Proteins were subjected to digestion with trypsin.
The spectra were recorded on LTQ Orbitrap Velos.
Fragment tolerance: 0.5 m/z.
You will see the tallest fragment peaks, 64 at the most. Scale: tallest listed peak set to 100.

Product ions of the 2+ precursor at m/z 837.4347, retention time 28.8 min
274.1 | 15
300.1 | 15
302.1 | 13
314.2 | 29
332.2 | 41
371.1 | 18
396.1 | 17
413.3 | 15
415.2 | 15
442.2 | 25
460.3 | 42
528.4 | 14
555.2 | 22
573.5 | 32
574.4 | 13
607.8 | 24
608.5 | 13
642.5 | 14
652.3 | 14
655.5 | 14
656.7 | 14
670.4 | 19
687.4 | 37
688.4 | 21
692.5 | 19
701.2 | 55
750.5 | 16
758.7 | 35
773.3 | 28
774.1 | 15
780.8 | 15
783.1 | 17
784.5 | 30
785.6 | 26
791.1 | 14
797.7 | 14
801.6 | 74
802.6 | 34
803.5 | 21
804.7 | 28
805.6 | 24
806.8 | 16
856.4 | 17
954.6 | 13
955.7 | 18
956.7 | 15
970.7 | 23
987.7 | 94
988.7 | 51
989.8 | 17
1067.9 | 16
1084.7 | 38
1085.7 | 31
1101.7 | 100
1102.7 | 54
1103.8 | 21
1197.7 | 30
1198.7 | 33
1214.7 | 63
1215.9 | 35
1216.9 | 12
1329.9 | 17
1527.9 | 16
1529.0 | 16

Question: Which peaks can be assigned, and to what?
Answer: b3 at 274.1 | y3 at 332.2 | b5-H2O at 442.2 | b5 or y4 at 460.3 | b6-H2O at 555.2 | y5 at 573.5 | y5 13C at 574.4 | b7-NH3 or y6-NH3 at 670.4 | b7 or y6 at 687.4 | y12++ at 701.2 | y13++ at 758.7 | y7 at 801.6 | y7 13C at 802.6 | b8-NH3 at 856.4 | y8 at 987.7 | y8 13C at 988.7 | y9 at 1101.7 | y9 13C at 1102.7 | b11-NH3 or y10-NH3 at 1197.7 | y10 at 1214.7 | y10 13C at 1215.9 | y11 at 1329.9 | b14 at 1527.9 | b14 13C at 1529.0

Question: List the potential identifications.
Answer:
  ASDADLNWNNLKGKK: very high, 99%

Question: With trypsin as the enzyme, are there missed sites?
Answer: Uncut after K12 and K14; total 2.